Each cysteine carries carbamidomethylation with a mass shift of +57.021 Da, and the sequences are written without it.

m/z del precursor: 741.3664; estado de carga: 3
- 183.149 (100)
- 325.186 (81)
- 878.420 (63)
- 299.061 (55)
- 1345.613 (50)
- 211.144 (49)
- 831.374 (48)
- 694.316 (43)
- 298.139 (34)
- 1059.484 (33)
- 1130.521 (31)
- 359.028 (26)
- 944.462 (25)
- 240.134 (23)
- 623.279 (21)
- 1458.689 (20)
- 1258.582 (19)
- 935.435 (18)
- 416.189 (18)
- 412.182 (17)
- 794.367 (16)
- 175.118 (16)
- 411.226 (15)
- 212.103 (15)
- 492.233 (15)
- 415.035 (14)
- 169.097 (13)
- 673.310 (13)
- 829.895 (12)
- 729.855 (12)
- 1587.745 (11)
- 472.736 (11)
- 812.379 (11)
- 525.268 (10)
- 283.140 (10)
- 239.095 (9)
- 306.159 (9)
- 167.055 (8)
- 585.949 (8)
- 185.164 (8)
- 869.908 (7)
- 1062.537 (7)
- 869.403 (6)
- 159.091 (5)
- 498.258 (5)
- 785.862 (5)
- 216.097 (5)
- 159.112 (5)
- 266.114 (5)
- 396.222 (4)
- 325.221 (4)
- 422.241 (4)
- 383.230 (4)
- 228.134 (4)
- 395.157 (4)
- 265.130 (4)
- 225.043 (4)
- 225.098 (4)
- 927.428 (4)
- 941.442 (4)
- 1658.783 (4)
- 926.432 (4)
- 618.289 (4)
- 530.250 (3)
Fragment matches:
ion	m/z
y1 +R	175.118
y2 +M	306.159
y3 +W	492.233
y4 +M	623.279
y5 +A	694.316
y6 +H	831.374
y6^2	416.189
y7 +I	944.462
y7^2	472.736
y8 +D	1059.484
y8^2	530.250
y9 +A	1130.521
y10 +Q	1258.582
y11 +S	1345.613
y11^2	673.310
y12 +L	1458.689
y12^2	729.855
y13 +E	1587.745
y13^2	794.367
y14 +A	1658.783
y14^2	829.895
y15^2 +P	878.420
y16^2 +N	935.435
b3 +AAP	240.134
y7-17	927.428
y13-17^2	785.862
y15-18^2	869.403
y15-17^2	869.908
y16-18^2	926.432
int(AP)	169.097
int(PI-28)	183.149
int(PI)	211.144
int(NP)	212.103
int(SQ)	216.097
int(IN)	228.134
int(NPA)	283.140
int(PAE)	298.139
int(PIN)	325.186
int(APIN)	396.222
int(PAEL)	411.226
int(NPAE)	412.182
int(PINP)	422.241
int(PAELS)	498.258
W immonium	159.091
Putative peptide: AAPINPAELSQADIHAMWMR (confident)
Chemical formula: C97H152N28O28S2; Explained intensity: 82%; Backbone bonds with an ion: 17 of 19; Protein's organism: Toxoplasma gondii; Measured neutral mass: 2221.077 Da

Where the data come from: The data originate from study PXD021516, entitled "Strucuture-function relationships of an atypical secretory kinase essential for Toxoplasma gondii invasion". Organism(s): Toxoplasma gondii GT1. Toxoplasma gondii tachyzoites with the rhoptry kinase RON13 knocked down were compared with parental parasites. RON4 was immunoprecipitated and analysed by mass spectrometry to study the RON complex. The study aims to show how RON13 affects phosphorylation and invasion. The proteins were cleaved with trypsin. Data were collected on Q Exactive Plus.